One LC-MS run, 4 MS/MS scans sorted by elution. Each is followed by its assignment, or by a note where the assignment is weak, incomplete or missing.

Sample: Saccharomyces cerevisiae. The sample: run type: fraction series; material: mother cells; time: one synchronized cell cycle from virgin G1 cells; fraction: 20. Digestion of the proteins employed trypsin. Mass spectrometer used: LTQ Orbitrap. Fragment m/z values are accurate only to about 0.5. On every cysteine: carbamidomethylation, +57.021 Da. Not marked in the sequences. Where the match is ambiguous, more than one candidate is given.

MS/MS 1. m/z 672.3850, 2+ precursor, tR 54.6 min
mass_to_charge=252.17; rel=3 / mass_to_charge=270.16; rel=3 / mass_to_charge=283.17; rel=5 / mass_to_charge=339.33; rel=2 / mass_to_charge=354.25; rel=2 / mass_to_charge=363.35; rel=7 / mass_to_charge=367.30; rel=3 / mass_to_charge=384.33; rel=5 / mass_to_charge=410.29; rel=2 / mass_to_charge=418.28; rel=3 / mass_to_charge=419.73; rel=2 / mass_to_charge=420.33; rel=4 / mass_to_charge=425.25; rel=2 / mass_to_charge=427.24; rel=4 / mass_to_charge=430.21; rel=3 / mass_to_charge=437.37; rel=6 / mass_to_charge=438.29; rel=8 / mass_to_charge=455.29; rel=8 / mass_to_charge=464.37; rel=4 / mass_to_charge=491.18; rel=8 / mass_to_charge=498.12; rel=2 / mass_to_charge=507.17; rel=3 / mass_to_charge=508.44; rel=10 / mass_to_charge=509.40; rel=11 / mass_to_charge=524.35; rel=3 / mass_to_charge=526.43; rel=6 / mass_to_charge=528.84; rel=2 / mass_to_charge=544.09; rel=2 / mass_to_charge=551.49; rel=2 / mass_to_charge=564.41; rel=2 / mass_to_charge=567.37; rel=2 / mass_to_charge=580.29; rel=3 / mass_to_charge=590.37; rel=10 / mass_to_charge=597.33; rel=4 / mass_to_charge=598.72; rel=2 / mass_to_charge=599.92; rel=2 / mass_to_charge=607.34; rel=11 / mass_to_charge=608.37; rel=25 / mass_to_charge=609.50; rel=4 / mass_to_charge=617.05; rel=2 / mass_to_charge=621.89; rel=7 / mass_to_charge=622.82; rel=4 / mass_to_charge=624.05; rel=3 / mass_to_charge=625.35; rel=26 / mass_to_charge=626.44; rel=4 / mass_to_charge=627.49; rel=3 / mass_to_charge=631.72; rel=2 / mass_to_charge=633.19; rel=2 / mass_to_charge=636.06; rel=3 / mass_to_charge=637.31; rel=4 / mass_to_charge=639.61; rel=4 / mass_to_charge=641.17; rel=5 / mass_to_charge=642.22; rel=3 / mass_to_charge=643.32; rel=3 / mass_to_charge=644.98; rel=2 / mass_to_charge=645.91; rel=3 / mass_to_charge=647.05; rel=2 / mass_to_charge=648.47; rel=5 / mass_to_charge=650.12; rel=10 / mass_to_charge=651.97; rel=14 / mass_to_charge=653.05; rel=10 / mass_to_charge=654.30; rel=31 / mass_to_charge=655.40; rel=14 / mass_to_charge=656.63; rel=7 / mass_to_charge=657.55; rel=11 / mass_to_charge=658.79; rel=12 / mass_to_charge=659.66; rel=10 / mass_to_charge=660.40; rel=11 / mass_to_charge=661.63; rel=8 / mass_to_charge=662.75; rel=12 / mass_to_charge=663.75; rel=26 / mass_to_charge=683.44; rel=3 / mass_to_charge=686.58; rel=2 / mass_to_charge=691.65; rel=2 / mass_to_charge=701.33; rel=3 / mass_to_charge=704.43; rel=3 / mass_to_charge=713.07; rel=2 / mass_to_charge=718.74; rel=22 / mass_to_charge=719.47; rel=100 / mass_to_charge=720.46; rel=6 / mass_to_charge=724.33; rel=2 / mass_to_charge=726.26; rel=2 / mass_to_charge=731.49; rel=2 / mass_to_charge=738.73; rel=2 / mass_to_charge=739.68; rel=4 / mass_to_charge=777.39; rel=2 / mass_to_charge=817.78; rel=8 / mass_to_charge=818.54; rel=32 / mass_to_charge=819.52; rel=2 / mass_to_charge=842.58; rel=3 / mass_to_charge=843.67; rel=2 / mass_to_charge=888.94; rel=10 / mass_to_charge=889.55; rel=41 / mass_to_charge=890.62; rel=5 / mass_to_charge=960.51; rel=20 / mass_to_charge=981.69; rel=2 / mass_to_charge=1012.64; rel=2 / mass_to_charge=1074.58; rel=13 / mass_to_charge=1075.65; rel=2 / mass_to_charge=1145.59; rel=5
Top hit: no peptide assigned

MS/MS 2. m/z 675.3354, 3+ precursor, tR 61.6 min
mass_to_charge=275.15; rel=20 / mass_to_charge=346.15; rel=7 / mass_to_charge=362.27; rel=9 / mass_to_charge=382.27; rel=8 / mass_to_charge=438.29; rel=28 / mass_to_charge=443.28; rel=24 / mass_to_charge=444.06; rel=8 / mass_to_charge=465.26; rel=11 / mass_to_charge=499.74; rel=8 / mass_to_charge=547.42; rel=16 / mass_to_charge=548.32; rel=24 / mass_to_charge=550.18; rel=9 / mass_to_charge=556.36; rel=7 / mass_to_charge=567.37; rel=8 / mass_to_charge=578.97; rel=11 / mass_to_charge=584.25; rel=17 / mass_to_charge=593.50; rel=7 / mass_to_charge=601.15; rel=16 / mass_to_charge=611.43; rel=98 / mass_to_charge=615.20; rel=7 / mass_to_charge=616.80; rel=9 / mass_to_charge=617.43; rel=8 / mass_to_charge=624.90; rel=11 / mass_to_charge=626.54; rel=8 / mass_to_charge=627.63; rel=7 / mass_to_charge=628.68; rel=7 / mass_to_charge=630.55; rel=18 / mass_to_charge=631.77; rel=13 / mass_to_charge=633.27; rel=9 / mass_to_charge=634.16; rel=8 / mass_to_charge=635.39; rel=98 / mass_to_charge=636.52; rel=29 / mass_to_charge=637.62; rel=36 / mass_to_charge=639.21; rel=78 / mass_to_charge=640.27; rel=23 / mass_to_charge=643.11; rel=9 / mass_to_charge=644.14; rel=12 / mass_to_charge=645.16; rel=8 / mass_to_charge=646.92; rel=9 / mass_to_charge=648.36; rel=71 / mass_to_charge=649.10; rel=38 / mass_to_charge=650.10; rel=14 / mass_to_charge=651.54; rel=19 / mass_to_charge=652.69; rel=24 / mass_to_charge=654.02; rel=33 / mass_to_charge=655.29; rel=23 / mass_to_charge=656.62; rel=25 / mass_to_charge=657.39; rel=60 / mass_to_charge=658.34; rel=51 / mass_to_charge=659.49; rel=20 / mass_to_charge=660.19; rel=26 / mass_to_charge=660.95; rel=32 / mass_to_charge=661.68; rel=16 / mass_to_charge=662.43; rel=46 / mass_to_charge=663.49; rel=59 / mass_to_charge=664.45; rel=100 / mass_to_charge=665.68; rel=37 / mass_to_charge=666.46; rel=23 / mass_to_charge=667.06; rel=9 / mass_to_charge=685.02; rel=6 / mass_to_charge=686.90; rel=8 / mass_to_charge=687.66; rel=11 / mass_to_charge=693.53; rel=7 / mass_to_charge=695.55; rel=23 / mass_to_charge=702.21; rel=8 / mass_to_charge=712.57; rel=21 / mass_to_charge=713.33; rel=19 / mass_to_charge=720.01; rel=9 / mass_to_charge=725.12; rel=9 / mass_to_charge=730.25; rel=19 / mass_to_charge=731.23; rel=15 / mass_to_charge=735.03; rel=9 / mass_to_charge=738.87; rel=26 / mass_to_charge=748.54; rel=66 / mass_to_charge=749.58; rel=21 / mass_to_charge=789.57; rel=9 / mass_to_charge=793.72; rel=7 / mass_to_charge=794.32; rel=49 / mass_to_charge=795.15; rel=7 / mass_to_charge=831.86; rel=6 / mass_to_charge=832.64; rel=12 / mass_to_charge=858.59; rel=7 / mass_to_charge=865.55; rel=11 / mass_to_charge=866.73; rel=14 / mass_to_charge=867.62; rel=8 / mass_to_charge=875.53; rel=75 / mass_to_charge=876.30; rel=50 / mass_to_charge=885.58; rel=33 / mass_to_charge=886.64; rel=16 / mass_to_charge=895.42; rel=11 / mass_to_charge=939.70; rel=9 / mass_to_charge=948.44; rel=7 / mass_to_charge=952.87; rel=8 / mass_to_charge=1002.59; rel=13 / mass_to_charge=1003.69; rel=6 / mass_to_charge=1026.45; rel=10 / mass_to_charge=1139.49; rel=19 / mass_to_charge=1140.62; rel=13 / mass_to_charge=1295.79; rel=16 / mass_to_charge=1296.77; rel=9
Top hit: NCYYKPSILHLSGEGSAK
Probability correct: 0.99
Fragment ions:
b2+ 275.15
y4+ 362.27
b3+ 438.29
y9++ 443.28
y10++ 499.74
y6+ 548.32
y11++ 556.36
b4-NH3+ or y16+++ 584.25
b4+ 601.15
y7-H2O+ 617.43
y7+ 635.39
y7+ M+1 636.52
y17+++ 637.62
b10++ 639.21
y13++ 648.36
b11++ 695.55
y14++ 712.57
b12++ 738.87
y8+ 748.54
y8+ M+1 749.58
y15++ 794.32
y16++ 875.53
y9+ 885.58
y9+ M+1 886.64
b17++ 939.70
b8+ 1026.45
b9+ 1139.49
b9+ M+1 1140.62
y13+ 1295.79
y13+ M+1 1296.77

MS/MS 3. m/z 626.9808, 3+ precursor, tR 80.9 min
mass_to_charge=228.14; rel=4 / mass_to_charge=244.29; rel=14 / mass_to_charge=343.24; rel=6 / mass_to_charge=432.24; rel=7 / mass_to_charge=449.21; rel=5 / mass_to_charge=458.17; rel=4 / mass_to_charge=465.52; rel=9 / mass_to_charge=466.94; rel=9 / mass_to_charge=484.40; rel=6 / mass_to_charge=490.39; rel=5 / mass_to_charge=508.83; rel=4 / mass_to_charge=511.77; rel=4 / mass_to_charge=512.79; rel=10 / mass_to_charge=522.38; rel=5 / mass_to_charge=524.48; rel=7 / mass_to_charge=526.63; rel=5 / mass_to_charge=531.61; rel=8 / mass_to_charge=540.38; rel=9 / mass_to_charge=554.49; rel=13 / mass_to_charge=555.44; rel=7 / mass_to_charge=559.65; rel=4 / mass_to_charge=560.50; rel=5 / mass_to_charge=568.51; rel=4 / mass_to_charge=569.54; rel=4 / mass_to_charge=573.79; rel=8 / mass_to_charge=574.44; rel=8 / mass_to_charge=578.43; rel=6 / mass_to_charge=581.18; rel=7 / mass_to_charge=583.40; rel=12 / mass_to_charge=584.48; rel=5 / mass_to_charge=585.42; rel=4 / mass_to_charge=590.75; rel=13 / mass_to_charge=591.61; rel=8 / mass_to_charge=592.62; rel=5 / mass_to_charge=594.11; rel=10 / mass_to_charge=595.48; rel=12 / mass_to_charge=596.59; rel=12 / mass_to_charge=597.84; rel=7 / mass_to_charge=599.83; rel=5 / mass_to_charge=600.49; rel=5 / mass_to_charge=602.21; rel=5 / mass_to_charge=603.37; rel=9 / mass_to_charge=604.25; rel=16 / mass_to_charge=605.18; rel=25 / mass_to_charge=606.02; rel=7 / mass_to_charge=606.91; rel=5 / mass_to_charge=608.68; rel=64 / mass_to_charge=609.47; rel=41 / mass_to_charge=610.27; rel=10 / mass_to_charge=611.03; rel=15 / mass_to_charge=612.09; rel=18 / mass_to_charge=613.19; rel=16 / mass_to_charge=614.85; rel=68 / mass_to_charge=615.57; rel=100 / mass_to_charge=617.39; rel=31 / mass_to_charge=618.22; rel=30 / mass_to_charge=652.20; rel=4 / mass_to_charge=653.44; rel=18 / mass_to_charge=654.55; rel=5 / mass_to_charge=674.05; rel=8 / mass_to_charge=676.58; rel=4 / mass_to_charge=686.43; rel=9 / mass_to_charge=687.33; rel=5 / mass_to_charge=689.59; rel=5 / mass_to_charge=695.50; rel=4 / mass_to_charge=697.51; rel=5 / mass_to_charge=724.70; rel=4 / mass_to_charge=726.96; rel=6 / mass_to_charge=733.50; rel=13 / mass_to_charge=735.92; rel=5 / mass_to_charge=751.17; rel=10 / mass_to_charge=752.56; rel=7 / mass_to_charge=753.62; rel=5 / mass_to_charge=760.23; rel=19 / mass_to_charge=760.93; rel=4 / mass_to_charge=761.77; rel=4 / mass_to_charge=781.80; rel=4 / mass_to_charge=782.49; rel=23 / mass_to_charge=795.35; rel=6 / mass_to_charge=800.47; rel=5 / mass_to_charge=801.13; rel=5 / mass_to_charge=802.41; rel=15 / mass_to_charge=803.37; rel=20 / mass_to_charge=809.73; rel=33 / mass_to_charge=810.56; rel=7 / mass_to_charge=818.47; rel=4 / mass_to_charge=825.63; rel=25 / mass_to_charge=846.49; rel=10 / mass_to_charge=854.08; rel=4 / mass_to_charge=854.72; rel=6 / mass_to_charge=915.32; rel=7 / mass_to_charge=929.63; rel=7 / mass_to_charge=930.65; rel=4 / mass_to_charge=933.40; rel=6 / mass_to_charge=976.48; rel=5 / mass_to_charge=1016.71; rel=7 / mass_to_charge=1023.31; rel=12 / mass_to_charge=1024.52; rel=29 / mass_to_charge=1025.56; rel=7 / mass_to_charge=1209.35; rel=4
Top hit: QTSGKPTYSFEYFVPK
Probability correct: 0.99
Fragment ions:
y2+ 244.29
y3+ 343.24
y7++ 465.52
b9-H2O++ 466.94
y4+ 490.39
y8++ 508.83
b10-H2O++ 540.38
y9++ 590.75
y5+ 653.44
y5+ M+1 654.55
b12-H2O++ 686.43
y11++ 689.59
b12++ 695.50
y6+ 782.49
b14-H2O++ 809.73
b14++ 818.47
y14++ 825.63
y7+ 929.63
y7+ M+1 930.65
y8+ 1016.71

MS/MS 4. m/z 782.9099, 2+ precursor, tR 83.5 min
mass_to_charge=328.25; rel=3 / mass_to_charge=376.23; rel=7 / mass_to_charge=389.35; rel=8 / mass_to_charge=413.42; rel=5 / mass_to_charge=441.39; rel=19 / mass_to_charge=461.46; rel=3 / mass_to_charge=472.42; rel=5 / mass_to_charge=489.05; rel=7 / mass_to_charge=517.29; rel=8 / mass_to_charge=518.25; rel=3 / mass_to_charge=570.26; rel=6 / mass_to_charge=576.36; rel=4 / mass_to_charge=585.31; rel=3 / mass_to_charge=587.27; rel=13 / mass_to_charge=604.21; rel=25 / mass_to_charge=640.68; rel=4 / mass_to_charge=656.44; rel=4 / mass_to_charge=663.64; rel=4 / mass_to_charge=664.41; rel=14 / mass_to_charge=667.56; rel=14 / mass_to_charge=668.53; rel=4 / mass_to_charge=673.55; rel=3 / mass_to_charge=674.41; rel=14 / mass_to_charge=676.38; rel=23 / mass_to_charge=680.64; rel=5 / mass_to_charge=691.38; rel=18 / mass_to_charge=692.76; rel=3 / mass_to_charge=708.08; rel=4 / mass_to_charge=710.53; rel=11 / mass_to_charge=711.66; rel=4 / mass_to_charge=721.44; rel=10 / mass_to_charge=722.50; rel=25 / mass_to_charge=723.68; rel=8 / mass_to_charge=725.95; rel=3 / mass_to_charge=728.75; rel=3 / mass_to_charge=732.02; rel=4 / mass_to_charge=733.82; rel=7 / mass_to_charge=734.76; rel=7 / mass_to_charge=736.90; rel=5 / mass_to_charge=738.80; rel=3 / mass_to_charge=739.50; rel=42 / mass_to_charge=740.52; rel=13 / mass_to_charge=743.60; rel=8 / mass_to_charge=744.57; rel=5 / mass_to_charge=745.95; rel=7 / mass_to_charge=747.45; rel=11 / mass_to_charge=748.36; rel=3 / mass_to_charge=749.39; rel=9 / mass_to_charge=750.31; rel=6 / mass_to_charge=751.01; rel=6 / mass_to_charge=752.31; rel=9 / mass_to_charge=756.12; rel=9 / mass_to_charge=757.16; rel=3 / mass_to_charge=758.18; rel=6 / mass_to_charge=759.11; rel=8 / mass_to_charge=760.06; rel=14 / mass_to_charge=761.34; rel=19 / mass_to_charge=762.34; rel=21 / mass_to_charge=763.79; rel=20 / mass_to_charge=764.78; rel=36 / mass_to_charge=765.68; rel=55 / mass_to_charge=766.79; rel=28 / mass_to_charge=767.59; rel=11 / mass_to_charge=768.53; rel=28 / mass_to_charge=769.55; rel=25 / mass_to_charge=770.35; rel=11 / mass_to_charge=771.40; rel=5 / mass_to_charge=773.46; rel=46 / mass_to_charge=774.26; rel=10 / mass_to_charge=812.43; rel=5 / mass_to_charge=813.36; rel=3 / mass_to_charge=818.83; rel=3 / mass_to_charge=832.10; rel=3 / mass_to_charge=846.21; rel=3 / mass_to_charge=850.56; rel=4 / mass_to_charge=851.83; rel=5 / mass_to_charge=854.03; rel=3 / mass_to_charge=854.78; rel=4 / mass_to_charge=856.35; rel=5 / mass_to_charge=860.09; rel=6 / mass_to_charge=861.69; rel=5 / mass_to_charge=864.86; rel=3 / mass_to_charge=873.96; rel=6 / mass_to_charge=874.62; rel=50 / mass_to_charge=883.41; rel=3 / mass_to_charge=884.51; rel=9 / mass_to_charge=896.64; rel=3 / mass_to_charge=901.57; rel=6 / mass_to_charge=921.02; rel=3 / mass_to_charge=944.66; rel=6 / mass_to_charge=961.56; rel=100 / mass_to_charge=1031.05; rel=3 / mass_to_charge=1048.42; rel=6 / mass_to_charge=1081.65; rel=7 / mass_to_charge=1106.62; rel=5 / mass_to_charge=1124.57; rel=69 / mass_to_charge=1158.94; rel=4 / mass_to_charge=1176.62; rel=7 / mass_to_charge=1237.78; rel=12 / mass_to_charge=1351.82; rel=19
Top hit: NVNLYSPLFQNQK
Probability correct: 0.99
Fragment ions:
b3+ 328.25
y3+ 389.35
a4+ 413.42
b4+ 441.39
y4+ 517.29
y4+ M+1 518.25
a5+ 576.36
b5-NH3+ 587.27
b5+ 604.21
y5+ 664.41
y11-H2O++ 667.56
b6-NH3+ 674.41
y11++ 676.38
b6+ 691.38
parent-H2O++ 773.46
y7+ 874.62
b8-NH3+ 884.51
b8+ 901.57
y8+ 961.56
y9-H2O+ 1106.62
y9+ 1124.57
b10+ 1176.62
y10+ 1237.78
y11+ 1351.82